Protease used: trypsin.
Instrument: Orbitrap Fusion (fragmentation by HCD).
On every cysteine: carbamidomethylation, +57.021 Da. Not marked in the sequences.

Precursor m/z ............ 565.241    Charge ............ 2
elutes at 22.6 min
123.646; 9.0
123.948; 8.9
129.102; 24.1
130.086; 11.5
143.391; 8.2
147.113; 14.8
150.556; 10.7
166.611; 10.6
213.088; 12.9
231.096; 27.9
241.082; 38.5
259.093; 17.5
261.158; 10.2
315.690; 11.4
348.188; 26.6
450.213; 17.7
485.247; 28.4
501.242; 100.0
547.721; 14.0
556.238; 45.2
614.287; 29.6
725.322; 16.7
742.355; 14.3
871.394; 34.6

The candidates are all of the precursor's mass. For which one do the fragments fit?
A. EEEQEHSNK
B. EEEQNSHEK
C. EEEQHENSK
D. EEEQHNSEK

Best fit: A
Ion matches (b and y): 8 for A, 5 for B, 6 for C and 5 for D.

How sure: 0.99
Labelled peaks: y1-H2O at 129.102 | y1-NH3 at 130.086 | y1 at 147.113 | a2 at 231.096 | b2-H2O at 241.082 | b2 at 259.093 | y2 at 261.158 | y3 at 348.188 | y4 at 485.247 | parent-H2O++ at 556.238 | y5 at 614.287 | y6-NH3 at 725.322 | y6 at 742.355 | y7 at 871.394